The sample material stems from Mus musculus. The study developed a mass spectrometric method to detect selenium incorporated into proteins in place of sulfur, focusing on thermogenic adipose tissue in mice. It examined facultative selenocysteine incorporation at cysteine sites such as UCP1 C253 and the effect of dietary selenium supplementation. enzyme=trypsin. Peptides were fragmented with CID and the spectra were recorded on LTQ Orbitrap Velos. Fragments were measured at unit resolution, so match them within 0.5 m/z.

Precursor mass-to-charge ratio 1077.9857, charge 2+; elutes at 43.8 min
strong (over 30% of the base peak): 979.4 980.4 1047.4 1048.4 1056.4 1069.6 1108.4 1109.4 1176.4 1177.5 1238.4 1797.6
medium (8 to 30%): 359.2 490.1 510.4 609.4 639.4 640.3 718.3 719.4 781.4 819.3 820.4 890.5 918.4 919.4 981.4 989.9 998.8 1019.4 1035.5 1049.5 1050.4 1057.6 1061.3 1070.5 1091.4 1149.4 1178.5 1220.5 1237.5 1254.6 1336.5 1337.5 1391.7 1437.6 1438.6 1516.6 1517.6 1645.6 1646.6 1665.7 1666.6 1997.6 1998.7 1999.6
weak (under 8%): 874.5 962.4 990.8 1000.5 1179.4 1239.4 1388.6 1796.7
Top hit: (tmt)-EMC(nem)TVEEPNEEFTSR - 0.99
Mods: a TMT 6/10/11-plex tag on the N-terminus and N-ethylmaleimide on C3; Molecular formula: C87[13C]4H140N21[15N]O34S2; Monoisotopic mass: 2153.9448 Da; Backbone bonds with an ion: 9 of 14; Neutral mass: 2153.957 Da
Fragment ions: 1176.4 (b7), 979.4 (y8), 1047.4 (b6), 1048.4 (b6 M+1), 1108.4 (y9), 918.4 (b5), 1237.5 (y10), 819.3 (b4), 639.4 (y5), 890.5 (a5), 490.1 (b2 or y8²⁺), 820.4 (b4 M+1), 510.4 (y4), 359.2 (b1), 718.3 (b3), 1516.6 (b10), 1665.7 (y13), 1336.5 (y11), 1019.4 (a6), 640.3 (y5 M+1), 1645.6 (b11), 1517.6 (b10 M+1), 1220.5 (y10-NH3), 1091.4 (y9-NH3), 1437.6 (y12), 1796.7 (y14), 962.4 (y8-NH3)